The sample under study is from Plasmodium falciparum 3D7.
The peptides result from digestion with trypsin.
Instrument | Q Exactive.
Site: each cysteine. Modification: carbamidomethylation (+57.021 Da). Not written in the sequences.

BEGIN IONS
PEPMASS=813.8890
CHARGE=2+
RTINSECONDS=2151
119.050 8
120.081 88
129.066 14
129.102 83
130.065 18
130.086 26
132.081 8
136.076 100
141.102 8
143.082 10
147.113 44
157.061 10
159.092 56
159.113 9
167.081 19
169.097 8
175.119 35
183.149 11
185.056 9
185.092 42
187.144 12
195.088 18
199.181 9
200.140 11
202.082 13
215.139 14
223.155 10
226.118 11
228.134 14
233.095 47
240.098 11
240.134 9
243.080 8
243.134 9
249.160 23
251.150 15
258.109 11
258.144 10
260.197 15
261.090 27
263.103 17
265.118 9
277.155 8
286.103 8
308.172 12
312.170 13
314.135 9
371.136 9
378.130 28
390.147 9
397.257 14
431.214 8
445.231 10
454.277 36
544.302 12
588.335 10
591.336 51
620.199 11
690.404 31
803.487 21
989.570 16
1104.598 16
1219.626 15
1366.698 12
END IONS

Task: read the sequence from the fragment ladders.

A neutral mass of 1625.763 Da follows from the precursor at m/z 813.8890 with charge 2+.

Beginning at water plus a proton (19.018), read the y ions from the C-terminus:
y1 147.113: +128.095 = K
y2 260.197: +113.084 = L/I
y3 397.257: +137.060 = H
y4 454.277: +57.020 = G
y5 591.336: +137.059 = H
y6 690.404: +99.068 = V
y7 803.487: +113.083 = L/I
y8 989.570: +186.083 = W
y9 1104.598: +115.028 = D
y10 1219.626: +115.028 = D
y11 1366.698: +147.072 = F
From the final y ion to the whole peptide (MH+): 260.07 = a gap that could be E + M

Putting the steps together: [260.07 Da]FDDWLVHGHLK. This is not a full sequence. L = Leu or Ile.

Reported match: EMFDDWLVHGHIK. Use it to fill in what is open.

Gap 260.07 -> EM (260.083)
Its calculated mass is 1625.766 Da, and the precursor gives 1625.763.

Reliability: very strong, 99%
Annotation:
immonium F 120.081
y1-H2O 129.102
immonium W 159.092
y5 591.336
a2 233.095
y1 147.113
y4 454.277
y6 690.404
int FDD 378.130
b2 261.090
y1-NH3 130.086
y7 803.487
int HG 195.088
int FD 263.103
y8 989.570
y9 1104.598
y2 260.197
int HI 251.150
y10 1219.626
y3 397.257
y11 1366.698
int GHI 308.172
b5-H2O 620.199
int HGHI 445.231
int HI-CO 223.155
b3-H2O 390.147
b2-H2O 243.080
int VHGH 431.214